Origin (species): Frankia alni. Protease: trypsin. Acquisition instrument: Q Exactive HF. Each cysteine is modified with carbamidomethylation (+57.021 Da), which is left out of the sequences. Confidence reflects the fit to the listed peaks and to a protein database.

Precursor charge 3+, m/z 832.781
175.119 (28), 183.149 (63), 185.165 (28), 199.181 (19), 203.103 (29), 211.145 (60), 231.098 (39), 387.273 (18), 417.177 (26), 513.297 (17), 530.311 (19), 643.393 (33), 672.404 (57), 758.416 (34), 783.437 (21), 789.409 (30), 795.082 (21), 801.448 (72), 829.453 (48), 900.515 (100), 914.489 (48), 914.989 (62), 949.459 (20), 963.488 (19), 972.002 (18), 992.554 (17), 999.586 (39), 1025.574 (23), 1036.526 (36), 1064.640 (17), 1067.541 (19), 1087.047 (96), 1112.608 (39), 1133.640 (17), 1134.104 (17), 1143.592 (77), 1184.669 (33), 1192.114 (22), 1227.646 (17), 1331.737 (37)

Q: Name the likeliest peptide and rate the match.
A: LPLTEDYRPAIDSPVADLANIGR (almost certain)

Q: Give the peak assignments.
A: [(175.119, "y1+"), (183.149, "a2+"), (203.103, "internal TE-CO"), (211.145, "b2+"), (231.098, "internal TE"), (530.311, "y5+"), (643.393, "y6+"), (758.416, "y7+"), (795.082, "y22+++"), (829.453, "y8+"), (914.489, "y17++"), (914.989, "y17++ isotope"), (963.488, "y18-NH3++"), (972.002, "y18++"), (1025.574, "y10+"), (1036.526, "y19++"), (1087.047, "y20++"), (1112.608, "y11+"), (1143.592, "y21++"), (1192.114, "y22++")]